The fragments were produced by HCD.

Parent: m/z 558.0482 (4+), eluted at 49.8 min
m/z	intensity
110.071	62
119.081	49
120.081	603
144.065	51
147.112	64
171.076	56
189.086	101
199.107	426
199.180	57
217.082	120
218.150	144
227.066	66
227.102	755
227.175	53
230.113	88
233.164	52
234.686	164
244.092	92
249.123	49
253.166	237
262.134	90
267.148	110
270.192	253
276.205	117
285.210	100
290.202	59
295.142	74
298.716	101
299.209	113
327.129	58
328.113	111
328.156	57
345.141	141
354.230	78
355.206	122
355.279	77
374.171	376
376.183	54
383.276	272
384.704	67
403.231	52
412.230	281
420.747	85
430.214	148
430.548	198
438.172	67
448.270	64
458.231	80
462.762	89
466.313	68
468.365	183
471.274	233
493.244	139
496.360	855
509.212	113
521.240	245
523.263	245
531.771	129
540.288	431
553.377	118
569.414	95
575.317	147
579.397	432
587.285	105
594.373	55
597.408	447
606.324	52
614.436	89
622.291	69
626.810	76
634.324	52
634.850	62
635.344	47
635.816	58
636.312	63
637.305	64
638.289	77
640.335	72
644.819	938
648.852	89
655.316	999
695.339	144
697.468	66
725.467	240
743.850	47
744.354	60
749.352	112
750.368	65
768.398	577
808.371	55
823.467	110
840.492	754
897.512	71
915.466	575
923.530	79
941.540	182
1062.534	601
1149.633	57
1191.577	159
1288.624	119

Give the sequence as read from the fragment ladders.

The precursor has m/z 558.0482 and charge 4+, which gives a neutral mass of 2228.164 Da.

Stepping through the y ions from the C-terminus, beginning from water plus a proton (19.018):
y1 147.112: +128.094 = K
y2 218.150: +71.038 = A
y3 355.206: +137.056 = H
y4 412.230: +57.024 = G
y5 540.288: +128.058 = Q
y6 655.316: +115.028 = D
y7 768.398: +113.082 = L/I
y8 915.466: +147.068 = F
y9 1062.534: +147.068 = F
y10 1191.577: +129.043 = E
y11 1288.624: +97.047 = P
From the final y ion to the full peptide (MH+): 940.55 = a gap that this step does not resolve

From a start of one proton (1.007), the b ions read from the N-terminal end:
b 840.492: +839.485 = a gap that this step does not resolve
b 941.540: +101.048 = T

Reading, N- to C-terminus: <839.485>TPEFFLDQGHAK (unresolved stretches are given as masses). Read L as L or I.

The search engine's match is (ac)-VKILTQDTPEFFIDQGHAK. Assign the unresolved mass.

- (ac)-VKILTQD: calculated 839.475, observed 839.485
Whole peptide: calculated 2228.148 Da, measured 2228.164.

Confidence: strong, 90%
Identified fragments: Imm-H at 110.071, Imm-F at 120.081, y1 at 147.112, internal DT-CO at 189.086, internal TP at 199.107, internal IL-CO at 199.180, internal DT at 217.082, y2 at 218.150, internal PE at 227.102, internal IL at 227.175, internal TQ at 230.113, internal QD at 244.092, y5-NH3^2 at 262.134, internal FF-CO at 267.148, b5-H2O^2 at 290.202, internal FF at 295.142, internal TQD-H2O at 327.129, y6^2 at 328.156, internal TQD at 345.141, b6-H2O^2 at 354.230, y3 at 355.206, internal PEF at 374.171, y7-NH3^2 at 376.183, y7^2 at 384.704, y4 at 412.230, b7^2 at 420.747, y11^3 at 430.214, y11^3 isotope at 430.548, internal DQGH at 438.172, y8^2 at 458.231, b8-NH3^2 at 462.762, b8^2 at 471.274, internal PEFF at 521.240, y5-NH3 at 523.263, y9^2 at 531.771, y5 at 540.288, b10-H2O^2 at 575.317, y10-H2O^2 at 587.285, internal PEFFI at 634.324, y11-H2O^2 at 635.816, y11-NH3^2 at 636.312, y6-H2O at 637.305, y6-NH3 at 638.289, y11^2 at 644.819, b11-H2O^2 at 648.852, y6 at 655.316, y12^2 at 695.339, y13-H2O^2 at 743.850, y13-NH3^2 at 744.354, internal PEFFID at 749.352, y7 at 768.398, y14-NH3^2 at 808.371, b7-NH3 at 823.467, b7 at 840.492, y8 at 915.466, b8-H2O at 923.530, b8 at 941.540, y9 at 1062.534, y10 at 1191.577, y11 at 1288.624